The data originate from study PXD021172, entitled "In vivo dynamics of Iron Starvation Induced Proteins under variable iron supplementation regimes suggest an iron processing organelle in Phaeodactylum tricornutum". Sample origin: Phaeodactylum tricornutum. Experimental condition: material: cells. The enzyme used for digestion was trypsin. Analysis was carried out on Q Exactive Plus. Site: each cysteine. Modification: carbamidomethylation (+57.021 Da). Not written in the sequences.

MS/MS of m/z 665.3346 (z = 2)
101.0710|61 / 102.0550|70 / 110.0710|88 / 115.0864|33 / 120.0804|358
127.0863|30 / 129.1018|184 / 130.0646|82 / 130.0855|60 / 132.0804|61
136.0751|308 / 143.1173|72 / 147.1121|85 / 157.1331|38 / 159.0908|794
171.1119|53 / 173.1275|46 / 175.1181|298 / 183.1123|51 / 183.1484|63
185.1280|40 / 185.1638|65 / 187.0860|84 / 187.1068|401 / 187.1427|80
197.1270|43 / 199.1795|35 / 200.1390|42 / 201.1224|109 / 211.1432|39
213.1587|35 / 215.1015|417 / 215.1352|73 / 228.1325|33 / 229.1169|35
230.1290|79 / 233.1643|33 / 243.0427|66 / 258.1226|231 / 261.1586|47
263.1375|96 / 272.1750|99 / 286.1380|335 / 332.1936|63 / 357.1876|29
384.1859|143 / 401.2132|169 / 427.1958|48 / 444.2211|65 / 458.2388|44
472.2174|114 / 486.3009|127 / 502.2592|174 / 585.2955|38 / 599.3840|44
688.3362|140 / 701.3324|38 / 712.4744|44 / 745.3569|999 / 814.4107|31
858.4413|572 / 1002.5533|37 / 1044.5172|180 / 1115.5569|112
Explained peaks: 175.1181 = y1+; 401.2132 = y3+; 502.2592 = y4+; 688.3362 = y5+; 745.3569 = y6+; 858.4413 = y7+; 1044.5172 = y8+; 1115.5569 = y9+; 215.1015 = b2+; 286.1380 = b3+; 472.2174 = b4+; 585.2955 = b5+; 384.1859 = y3-NH3+; 187.1068 = a2+; 444.2211 = a4+; 143.1173 = internal VA-CO; 171.1119 = internal VA; 230.1290 = internal AW-CO; 258.1226 = internal AW; 357.1876 = internal VAW; 458.2388 = internal LGWT; 102.0550 = Imm-E; 159.0908 = Imm-W
Assignment: DVAWLGWTPER [high, 99%]
PTMs: none
Molecular formula: C62H88N16O17
Precursor mass error: +2.5 ppm
Backbone bonds with an ion: 8 of 10
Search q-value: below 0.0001
From protein: glutamine--tRNA ligase (PTTT1_LOCUS11366, A0A8J9X1D8)